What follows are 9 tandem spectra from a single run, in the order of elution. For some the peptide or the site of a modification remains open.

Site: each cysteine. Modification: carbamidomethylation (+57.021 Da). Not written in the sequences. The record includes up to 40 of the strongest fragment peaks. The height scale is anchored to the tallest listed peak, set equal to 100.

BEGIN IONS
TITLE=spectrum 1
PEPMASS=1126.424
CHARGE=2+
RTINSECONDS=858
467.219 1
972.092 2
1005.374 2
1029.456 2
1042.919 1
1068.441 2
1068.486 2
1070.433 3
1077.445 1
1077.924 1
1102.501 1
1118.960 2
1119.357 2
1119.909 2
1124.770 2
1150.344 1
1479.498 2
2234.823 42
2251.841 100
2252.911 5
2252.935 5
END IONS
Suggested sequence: QRGS(ph)ET(ph)DTDSEIHESASDK - outside chance, 25%; alternatively QRGS(ph)ETDT(ph)DSEIHESASDK - outside chance, 20%; alternatively QRGSET(ph)DT(ph)DSEIHESASDK - outside chance, 10%
The doubt is over which residue is modified.
Peak labels (best match): prec-98^2 at 1077.445; y10 at 1102.501; b9 at 1150.344; b12 at 1479.498; prec at 2251.841

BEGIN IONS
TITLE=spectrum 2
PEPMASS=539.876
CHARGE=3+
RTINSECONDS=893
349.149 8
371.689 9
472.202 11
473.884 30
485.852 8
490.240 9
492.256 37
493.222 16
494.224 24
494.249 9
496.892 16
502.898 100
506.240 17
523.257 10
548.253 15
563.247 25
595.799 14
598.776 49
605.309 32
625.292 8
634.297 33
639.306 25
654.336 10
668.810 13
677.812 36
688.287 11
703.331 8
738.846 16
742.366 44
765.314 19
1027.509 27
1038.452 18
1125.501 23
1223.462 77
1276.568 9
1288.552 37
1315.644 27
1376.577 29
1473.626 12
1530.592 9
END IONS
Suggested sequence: SGSYSGRS(ph)PS(ph)PYGR - favoured, 75%; alternatively SGSYS(ph)GRSPS(ph)PYGR - outside chance, 5%
The doubt is over which residue is modified.
Peak labels (best match): y4 at 492.256; y10-98^2 at 563.247; y12-98^2 at 688.287; y9-98 at 1038.452; y10-98 at 1125.501; y10 at 1223.462; y11-98 at 1288.552; y13 at 1530.592

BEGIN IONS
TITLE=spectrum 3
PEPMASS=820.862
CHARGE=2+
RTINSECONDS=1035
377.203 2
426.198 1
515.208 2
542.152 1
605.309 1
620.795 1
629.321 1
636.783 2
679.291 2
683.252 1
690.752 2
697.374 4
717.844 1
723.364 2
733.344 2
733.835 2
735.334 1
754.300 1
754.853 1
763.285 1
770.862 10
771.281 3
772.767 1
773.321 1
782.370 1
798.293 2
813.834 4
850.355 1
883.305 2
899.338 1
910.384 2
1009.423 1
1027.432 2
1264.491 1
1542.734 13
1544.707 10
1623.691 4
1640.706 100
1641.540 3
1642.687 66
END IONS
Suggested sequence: GDIDNVKS(ph)PEETEK - probable, 90%
Order taken from the database: G1-N5, S8-E11, T12-K14
Peak labels: y3 at 377.203; b5 at 515.208; y7 at 899.338; y8-18 at 1009.423; y8 at 1027.432; prec at 1640.706

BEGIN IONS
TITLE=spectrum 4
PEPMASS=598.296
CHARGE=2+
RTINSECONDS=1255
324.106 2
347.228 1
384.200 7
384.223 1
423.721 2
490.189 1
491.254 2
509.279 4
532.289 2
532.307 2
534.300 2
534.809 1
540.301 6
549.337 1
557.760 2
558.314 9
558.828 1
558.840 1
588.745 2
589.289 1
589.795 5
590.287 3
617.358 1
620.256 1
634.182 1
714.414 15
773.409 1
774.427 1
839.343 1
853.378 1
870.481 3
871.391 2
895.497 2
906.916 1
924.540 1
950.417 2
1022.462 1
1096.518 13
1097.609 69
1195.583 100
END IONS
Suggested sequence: RASS(ph)PSLIER - favoured, 75%; alternatively RAS(ph)SPSLIER - outside chance, 15%
The doubt is over which residue is modified.
Peak labels (best match): b4-98 at 384.200; prec-18^2 at 589.289; y5 at 617.358; y6 at 714.414; y8-98 at 870.481; y8-18 at 950.417; y9-17 at 1022.462; prec at 1195.583

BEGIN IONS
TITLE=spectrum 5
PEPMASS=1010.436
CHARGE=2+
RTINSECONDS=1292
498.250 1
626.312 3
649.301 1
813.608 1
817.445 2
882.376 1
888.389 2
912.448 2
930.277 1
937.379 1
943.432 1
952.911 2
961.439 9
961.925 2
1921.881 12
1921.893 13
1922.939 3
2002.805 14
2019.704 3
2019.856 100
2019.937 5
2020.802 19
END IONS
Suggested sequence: VETVS(ph)QPSES(ph)PKDTIDK - outside chance, 20%; alternatively VETVSQPS(ph)ES(ph)PKDTIDK - outside chance, 10%; alternatively VET(ph)VSQPSES(ph)PKDTIDK - outside chance, 10%; alternatively VETVS(ph)QPSESPKDT(ph)IDK - outside chance, 5%
The doubt is over which residue is modified.
Peak labels (best match): b5-98 at 498.250; b6-98 at 626.312; b16-98^2 at 888.389; b16^2 at 937.379; prec-98^2 at 961.439; prec at 2019.856

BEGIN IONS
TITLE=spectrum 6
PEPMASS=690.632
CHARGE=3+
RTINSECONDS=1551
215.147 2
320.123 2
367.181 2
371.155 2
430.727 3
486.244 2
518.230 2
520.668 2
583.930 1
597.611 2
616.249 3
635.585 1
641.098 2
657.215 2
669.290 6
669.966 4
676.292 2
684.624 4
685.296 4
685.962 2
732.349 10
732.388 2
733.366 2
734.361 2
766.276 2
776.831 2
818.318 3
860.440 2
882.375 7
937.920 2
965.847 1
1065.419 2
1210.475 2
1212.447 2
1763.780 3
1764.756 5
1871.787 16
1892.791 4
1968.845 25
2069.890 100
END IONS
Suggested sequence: TPGDFSY(ph)AYQKPEETTR - uncertain, 55%; alternatively TPGDFSYAY(ph)QKPEETTR - outside chance, 30%
The doubt is over which residue is modified.
Peak labels (best match): GDF internal at 320.123; b4 at 371.155; y7^2 at 430.727; y8-17^2 at 486.244; b5 at 518.230; prec-18^3 at 684.624; y6 at 732.349; y12^2 at 776.831; y7 at 860.440; y15 at 1871.787; y16 at 1968.845; prec at 2069.890

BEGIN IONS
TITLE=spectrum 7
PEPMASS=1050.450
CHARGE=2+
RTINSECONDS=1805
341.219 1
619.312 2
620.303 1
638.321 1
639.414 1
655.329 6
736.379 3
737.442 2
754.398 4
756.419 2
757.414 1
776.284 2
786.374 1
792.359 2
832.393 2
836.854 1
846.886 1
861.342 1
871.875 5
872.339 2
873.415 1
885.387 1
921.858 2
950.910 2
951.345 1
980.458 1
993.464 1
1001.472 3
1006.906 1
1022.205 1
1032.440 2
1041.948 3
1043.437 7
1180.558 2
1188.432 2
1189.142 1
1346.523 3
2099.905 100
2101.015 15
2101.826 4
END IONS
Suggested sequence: ELDPSLVSANDS(ph)PSGM(ox)QTR - uncertain, 60%; alternatively ELDPSLVSANDSPS(ph)GM(ox)QTR - outside chance, 15%; alternatively ELDPSLVSANDSPSGM(ox)QT(ph)R - outside chance, 10%
The doubt is over which residue is modified.
Peak labels (best match): b6 at 655.329; b7-18 at 736.379; b7 at 754.398; y7 at 792.359; y16^2 at 871.875; prec-98^2 at 1001.472; prec-17^2 at 1041.948; y10 at 1188.432; prec at 2099.905

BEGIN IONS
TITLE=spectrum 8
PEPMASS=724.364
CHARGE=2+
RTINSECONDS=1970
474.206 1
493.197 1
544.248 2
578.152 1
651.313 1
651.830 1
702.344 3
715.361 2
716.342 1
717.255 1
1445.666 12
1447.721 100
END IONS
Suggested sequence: TRY(ph)DTSLGLLTK - favoured, 70%; alternatively TRYDT(ph)SLGLLTK - outside chance, 5%; alternatively T(ph)RYDTSLGLLTK - outside chance, 5%
The doubt is over which residue is modified.
Peak labels (best match): b9^2 at 544.248; b11^2 at 651.313; prec-18^2 at 715.361; b5 at 717.255; prec at 1447.721

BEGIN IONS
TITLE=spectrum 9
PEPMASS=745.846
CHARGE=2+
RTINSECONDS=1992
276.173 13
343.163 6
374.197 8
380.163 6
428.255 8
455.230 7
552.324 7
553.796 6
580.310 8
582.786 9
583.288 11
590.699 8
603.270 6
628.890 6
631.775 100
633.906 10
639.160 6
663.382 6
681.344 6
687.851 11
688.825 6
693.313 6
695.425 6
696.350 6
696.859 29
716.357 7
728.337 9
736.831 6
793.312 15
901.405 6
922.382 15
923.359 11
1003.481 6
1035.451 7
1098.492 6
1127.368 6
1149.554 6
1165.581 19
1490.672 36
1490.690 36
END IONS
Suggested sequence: VQDLIEGHLT(ph)ASQ - uncertain, 55%; alternatively VQDLIEGHLTAS(ph)Q - uncertain, 45%
The doubt is over which residue is modified.
Peak labels (best match): b3 at 343.163; b11-98^2 at 580.310; y11-98^2 at 583.288; b6-17 at 681.344; prec-98^2 at 696.859; prec-18^2 at 736.831; y7 at 793.312; y8 at 922.382; y9 at 1035.451; y11-98 at 1165.581; prec at 1490.690

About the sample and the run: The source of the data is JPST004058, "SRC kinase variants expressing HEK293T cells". organism=Homo sapiens. HEK293T cells expressing GFP-fused SRC kinase domain variants were compared with GFP-only control cells. Phosphopeptides were enriched and analysed by phosphoproteomics to study the effects of the variants. The protein sample was treated with trypsin for digestion.